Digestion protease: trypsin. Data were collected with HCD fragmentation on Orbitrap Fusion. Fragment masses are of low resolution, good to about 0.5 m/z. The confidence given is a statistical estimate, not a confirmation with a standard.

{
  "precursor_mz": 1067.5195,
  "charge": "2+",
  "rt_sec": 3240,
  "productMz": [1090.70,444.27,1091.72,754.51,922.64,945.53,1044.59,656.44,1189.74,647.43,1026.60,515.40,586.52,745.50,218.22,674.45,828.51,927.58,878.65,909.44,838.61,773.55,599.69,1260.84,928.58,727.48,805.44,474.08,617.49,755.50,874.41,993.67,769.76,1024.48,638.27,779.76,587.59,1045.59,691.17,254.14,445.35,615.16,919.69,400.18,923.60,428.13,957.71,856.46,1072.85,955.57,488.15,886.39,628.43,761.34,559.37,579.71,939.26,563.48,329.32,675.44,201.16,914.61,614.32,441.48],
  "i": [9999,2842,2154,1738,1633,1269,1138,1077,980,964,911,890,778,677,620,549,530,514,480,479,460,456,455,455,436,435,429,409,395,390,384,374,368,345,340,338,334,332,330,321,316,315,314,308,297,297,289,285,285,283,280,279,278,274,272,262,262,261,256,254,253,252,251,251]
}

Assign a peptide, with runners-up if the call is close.
1. ASLDDDGAEAVPAPAPAAAPEAK [almost certain, 99%]

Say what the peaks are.
201.16: y2-NH3; 218.22: y2; 329.32: y3-H2O; 444.27: y4; 445.35: y4 iso1; 515.40: y5; 586.52: y6; 587.59: y6 iso1; 617.49: b6; 656.44: b7-H2O; 674.45: b7; 675.44: b7 iso1; 727.48: b8-H2O; 745.50: b8; 754.51: y8; 755.50: y8 iso1; 856.46: b9-H2O; 874.41: b9; 922.64: y10; 923.60: y10 iso1; 927.58: b10-H2O; 945.53: b10; 993.67: y11; 1026.60: b11-H2O; 1044.59: b11; 1045.59: b11 iso1; 1090.70: y12; 1091.72: y12 iso1; 1189.74: y13; 1260.84: y14

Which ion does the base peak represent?
The peak at m/z 1090.70 belongs to y12, i.e. the last 12 residues (PAPAPAAAPEAK), charge 1+.

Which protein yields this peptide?
Apolipoprotein A1/A4/E (KEC54_25680, A0AAX3WDI4), residues 2661 to 2683.